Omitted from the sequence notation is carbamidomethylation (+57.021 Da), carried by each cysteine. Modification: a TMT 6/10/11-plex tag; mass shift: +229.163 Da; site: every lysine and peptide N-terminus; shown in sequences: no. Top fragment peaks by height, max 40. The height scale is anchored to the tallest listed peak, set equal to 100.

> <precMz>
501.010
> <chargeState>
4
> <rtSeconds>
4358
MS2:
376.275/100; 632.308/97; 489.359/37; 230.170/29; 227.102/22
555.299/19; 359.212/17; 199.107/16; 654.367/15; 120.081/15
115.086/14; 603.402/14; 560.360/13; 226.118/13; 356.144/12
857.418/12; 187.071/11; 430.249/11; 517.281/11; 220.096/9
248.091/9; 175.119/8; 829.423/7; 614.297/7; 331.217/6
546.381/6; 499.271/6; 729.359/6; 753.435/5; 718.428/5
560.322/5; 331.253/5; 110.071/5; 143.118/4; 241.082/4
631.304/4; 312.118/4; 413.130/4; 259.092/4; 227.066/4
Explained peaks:
mz,ion
376.275,y1 +K
489.359,y2 +L
546.381,y3 +G
603.402,y4 +G
718.428,y5 +D
359.212,b1 +E
430.249,b2 +A
517.281,b3 +S
632.308,b4 +D
729.359,b5 +P
857.418,b6 +Q
499.271,b3-H2O
614.297,b4-H2O
331.217,a1
829.423,a6
187.071,int. AD
199.107,int. PE-CO
226.118,int. PQ
227.102,int. PE
241.082,int. EE-H2O
259.092,int. EE
356.144,int. PEE
230.170,cleaved tag
Top candidate: EASDPQPEEADGGLK 99%
Mods: only the fixed ones
Monoisotopic mass: 2000.0104 Da
Intensity explained: 76%
Bond coverage: 11 of 14
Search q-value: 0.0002
Source protein: F-actin-capping protein subunit alpha-1 (CAPZA1, P52907)

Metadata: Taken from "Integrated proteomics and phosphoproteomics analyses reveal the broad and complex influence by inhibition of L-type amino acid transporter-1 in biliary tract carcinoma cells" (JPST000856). The biological material was derived from Homo sapiens. The proteins had been digested by trypsin. MS used: Q Exactive.